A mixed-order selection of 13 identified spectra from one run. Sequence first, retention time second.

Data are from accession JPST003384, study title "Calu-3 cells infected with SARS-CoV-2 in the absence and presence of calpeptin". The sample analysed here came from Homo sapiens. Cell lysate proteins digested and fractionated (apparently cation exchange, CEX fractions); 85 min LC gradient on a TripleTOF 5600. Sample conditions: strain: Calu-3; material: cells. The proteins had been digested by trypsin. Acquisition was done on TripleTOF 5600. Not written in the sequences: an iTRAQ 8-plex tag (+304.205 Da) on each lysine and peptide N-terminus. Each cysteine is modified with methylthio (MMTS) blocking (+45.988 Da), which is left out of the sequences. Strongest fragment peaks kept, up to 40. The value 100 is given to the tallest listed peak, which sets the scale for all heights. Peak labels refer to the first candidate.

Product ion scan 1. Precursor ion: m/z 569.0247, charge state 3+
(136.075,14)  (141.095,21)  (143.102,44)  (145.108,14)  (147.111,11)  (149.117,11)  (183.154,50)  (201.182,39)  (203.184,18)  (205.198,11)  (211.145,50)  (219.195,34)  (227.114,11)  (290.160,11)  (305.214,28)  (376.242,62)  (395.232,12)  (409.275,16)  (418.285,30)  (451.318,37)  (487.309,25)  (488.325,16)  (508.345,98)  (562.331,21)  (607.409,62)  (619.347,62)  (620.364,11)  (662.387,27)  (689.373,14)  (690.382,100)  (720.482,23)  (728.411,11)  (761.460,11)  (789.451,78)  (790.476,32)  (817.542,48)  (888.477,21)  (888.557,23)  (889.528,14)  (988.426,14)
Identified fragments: y1 at 451.318, y2 at 508.345, y3 at 607.409, y4 at 720.482, y5 at 817.542, y5^2 at 409.275, b2 at 562.331, b3 at 619.347, b4 at 690.382, b5 at 789.451, a4 at 662.387, a5 at 761.460, internal-PL at 211.145, cleaved tag at 305.214
Likeliest peptide: AWGAVVPLVGK
Reliability: 99%
Not ruled out: -
tR = 49.7 min

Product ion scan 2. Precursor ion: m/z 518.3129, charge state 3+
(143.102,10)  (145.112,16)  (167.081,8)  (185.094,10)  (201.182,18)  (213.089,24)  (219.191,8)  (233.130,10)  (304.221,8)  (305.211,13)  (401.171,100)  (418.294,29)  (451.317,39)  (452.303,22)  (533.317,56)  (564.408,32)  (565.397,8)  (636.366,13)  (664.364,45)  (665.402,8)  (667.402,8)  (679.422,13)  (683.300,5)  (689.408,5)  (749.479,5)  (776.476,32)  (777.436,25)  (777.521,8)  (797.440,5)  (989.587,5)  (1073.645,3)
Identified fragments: y1 at 451.317, y2 at 564.408, y3 at 679.422, y4 at 776.476, b1 at 418.294, b2 at 533.317, b3 at 664.364, b4 at 777.436, a3 at 636.366, cleaved tag at 305.211
Likeliest peptide: LDMIPDLK
Reliability: 99%
Not ruled out: -
tR = 50.6 min

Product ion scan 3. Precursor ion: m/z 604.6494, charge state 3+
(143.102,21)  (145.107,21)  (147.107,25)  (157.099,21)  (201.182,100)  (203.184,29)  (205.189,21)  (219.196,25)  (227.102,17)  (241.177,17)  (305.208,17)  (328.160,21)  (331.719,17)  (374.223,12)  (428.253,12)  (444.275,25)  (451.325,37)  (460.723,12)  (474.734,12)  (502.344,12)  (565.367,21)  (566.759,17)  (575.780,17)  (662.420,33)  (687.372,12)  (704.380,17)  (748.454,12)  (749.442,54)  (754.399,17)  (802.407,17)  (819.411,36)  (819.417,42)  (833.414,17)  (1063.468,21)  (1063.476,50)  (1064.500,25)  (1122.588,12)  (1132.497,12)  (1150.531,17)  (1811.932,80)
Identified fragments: y1 at 451.325, y2 at 565.367, y3 at 662.420, y4 at 749.442, b4 at 819.417, b5^2 at 474.734, b6 at 1063.476, b7 at 1150.531, b3-NH3 at 687.372, b4-NH3 at 802.407, b7-H2O at 1132.497, b7-H2O^2 at 566.759, precursor at 1811.932
Likeliest peptide: RNEDEDSPNK
Reliability: 99%
Not ruled out: -
tR = 20.4 min

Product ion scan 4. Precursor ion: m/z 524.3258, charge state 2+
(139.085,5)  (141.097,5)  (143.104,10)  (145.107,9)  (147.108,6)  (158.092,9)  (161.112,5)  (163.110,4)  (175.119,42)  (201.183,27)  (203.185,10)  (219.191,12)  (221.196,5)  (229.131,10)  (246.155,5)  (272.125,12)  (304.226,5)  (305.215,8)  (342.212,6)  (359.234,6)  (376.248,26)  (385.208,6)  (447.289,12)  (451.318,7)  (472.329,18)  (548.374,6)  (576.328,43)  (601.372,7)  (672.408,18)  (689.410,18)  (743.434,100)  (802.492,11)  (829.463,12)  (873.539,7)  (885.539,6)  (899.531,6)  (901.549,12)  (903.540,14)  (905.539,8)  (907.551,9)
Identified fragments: y1 at 175.119, y2 at 246.155, y3 at 359.234, y4 at 472.329, y5 at 601.372, y6 at 672.408, b1 at 376.248, b2 at 447.289, b3 at 576.328, b4 at 689.410, b5 at 802.492, b6 at 873.539, y1-NH3 at 158.092, y2-NH3 at 229.131, y3-NH3 at 342.212, cleaved tag at 305.215
Likeliest peptide: AAEILAR
Reliability: 85%
Not ruled out: AAELLAR (15%)
Leucine and isoleucine cannot be told apart here.
tR = 35.5 min

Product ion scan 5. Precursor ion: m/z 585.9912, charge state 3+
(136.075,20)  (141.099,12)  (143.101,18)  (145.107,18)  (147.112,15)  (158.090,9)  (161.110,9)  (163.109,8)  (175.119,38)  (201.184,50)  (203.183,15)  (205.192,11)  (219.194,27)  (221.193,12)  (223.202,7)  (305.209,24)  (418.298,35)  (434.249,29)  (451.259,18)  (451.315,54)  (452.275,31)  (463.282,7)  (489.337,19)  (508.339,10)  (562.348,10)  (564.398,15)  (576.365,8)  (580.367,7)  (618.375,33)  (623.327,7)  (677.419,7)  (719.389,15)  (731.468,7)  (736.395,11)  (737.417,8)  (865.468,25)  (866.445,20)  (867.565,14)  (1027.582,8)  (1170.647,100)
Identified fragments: y1 at 451.315, b1 at 418.298, b2 at 489.337, b3 at 618.375, b4 at 731.468, y2-NH3 at 562.348
Likeliest peptide: IAELSEDDQK
Reliability: 99%
Not ruled out: -
tR = 38.0 min

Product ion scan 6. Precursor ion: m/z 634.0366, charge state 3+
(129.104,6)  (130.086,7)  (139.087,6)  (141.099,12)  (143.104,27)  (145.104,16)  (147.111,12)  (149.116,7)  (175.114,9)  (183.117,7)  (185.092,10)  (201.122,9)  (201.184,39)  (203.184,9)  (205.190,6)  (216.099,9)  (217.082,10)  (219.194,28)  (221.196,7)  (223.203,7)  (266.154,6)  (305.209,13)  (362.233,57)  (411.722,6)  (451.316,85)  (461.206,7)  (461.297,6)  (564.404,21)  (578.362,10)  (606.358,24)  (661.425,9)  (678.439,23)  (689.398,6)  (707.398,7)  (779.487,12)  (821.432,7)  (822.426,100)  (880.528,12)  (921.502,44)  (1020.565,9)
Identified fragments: y1 at 451.316, y2 at 564.404, y3 at 678.439, y4 at 779.487, y5 at 880.528, b1 at 362.233, b3 at 606.358, b4 at 707.398, b5 at 822.426, b6 at 921.502, b7 at 1020.565, y3-NH3 at 661.425, b4-H2O at 689.398, a3 at 578.362, internal-VT at 201.122, internal-TN at 216.099, internal-TD at 217.082, cleaved tag at 305.209
Likeliest peptide: GPFTDVVTTNLK
Reliability: 99%
Not ruled out: -
tR = 45.3 min

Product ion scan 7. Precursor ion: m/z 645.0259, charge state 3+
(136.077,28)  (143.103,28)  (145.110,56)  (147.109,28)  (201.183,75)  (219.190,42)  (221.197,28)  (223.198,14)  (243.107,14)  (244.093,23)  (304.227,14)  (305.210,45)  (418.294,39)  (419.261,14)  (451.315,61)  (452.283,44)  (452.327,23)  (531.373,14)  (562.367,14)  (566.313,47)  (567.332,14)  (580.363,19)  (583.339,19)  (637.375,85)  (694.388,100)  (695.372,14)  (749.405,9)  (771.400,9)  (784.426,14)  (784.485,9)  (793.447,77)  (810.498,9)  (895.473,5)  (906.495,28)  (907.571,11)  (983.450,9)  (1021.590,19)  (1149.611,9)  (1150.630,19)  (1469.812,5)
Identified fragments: y1 at 451.315, y2 at 580.363, y3 at 637.375, b1 at 452.283, b2 at 566.313, b3 at 694.388, b4 at 793.447, b7 at 1149.611, y5-NH3 at 895.473, cleaved tag at 305.210
Likeliest peptide: FNQVLDQFGEK
Reliability: 99%
Not ruled out: -
tR = 50.4 min

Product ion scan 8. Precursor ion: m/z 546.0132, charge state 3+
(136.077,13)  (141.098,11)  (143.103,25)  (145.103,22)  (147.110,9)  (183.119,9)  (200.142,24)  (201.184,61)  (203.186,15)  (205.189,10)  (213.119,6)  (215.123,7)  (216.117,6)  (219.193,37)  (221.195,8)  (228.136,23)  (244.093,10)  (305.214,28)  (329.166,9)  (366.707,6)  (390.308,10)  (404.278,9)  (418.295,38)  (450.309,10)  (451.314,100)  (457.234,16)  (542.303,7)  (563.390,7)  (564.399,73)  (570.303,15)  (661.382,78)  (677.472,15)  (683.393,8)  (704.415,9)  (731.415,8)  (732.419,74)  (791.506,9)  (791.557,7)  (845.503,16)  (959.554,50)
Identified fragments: y1 at 451.314, y2 at 564.399, b1 at 418.295, b3 at 661.382, b4 at 732.419, b5 at 845.503, b6 at 959.554, a1 at 390.308, internal-IN at 228.136, internal-QD at 244.093, cleaved tag at 305.214
Likeliest peptide: LQDAINILK
Reliability: 99%
Not ruled out: -
tR = 51.6 min

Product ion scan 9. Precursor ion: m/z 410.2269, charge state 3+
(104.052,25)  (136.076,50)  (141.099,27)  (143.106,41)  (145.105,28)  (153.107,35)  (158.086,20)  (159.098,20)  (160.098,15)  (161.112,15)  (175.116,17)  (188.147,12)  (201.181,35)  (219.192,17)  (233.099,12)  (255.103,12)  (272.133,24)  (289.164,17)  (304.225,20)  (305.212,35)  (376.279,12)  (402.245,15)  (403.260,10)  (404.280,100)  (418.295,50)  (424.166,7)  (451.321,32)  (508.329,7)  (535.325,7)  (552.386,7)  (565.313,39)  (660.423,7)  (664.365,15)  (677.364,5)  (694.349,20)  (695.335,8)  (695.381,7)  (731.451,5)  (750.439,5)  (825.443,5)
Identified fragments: y1 at 175.116, y2 at 289.164, y3 at 402.245, y4 at 565.313, y5 at 694.349, b1 at 404.280, b2 at 535.325, b3 at 664.365, y2-NH3 at 272.133, M immonium at 104.052, Y immonium at 136.076, cleaved tag at 305.212
Likeliest peptide: VMEYINR
Reliability: 99%
Not ruled out: -
tR = 41.6 min

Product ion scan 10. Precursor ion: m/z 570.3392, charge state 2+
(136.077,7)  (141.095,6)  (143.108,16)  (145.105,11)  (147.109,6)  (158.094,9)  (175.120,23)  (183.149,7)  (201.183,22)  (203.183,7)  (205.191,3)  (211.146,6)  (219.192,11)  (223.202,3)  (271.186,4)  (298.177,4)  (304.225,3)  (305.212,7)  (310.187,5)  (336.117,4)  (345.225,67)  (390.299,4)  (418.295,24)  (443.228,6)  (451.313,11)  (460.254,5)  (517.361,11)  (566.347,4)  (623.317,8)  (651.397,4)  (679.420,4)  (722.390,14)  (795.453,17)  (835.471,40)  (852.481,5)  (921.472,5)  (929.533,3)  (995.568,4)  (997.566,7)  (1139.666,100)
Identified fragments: y1 at 175.120, y3 at 345.225, y4 at 460.254, y5 at 623.317, y6 at 722.390, b1 at 418.295, b2 at 517.361, b4 at 795.453, b5 at 852.481, y1-NH3 at 158.094, y4-NH3 at 443.228, a1 at 390.299, internal-YDG at 336.117, Y immonium at 136.077, cleaved tag at 305.212
Likeliest peptide: LVYDGIR
Reliability: 99%
Not ruled out: -
tR = 37.9 min

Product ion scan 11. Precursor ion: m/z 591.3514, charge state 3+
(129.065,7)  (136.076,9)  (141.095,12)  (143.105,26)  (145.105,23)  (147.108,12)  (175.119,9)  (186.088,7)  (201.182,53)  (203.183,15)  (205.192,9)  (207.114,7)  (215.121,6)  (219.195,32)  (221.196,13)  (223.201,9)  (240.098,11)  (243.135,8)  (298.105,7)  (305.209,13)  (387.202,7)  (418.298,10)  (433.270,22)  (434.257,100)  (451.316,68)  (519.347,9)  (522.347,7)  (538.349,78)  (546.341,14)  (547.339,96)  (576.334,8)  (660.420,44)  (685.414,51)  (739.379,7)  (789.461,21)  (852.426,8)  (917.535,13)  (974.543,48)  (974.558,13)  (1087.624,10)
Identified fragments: y1 at 451.316, y2 at 538.349, y3 at 685.414, b1 at 434.257, b2 at 547.339, b3 at 660.420, b4 at 789.461, b6 at 974.543, b7 at 1087.624, a2 at 519.347, internal-QG at 186.088, internal-LE at 243.135, cleaved tag at 305.209
Likeliest peptide: EILEQGLFSK
Reliability: 99%
Not ruled out: -
tR = 47.7 min

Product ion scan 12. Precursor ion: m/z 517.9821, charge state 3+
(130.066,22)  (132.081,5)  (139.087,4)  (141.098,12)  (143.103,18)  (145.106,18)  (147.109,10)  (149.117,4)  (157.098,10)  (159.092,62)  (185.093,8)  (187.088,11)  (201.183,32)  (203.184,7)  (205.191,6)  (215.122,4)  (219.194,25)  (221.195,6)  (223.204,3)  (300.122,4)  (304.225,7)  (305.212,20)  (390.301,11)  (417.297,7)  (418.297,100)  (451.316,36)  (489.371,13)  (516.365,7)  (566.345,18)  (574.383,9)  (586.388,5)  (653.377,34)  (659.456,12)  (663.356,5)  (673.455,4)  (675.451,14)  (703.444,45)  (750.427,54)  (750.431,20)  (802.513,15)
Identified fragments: y1 at 451.316, y2 at 566.345, y3 at 653.377, y4 at 750.431, b1 at 418.297, b3 at 703.444, b4 at 802.513, a1 at 390.301, a2 at 489.371, a3 at 675.451, internal-PS-CO at 157.098, internal-PS at 185.093, internal-PSD at 300.122, W immonium at 159.092, cleaved tag at 305.212
Likeliest peptide: LVWVPSDK
Reliability: 99%
Not ruled out: -
tR = 44.1 min

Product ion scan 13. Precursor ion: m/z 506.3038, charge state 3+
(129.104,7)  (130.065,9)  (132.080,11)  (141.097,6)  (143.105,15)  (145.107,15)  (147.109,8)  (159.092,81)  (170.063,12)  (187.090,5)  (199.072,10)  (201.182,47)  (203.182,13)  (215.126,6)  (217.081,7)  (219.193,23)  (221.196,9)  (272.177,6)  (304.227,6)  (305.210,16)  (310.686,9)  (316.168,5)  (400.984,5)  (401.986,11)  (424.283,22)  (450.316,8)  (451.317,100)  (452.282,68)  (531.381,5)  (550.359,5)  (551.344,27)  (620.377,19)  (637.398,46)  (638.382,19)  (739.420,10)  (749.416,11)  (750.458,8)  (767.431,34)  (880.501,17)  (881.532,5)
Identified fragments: y1 at 451.317, y2 at 637.398, b1 at 452.282, b2 at 551.344, b3 at 638.382, b4 at 767.431, b5 at 880.501, y2-NH3^2 at 310.686, b3-H2O at 620.377, b4-H2O at 749.416, a1 at 424.283, internal-SE-H2O at 199.072, internal-SE at 217.081, W immonium at 159.092
Likeliest peptide: FVSELWK
Reliability: 99%
Not ruled out: -
tR = 50.3 min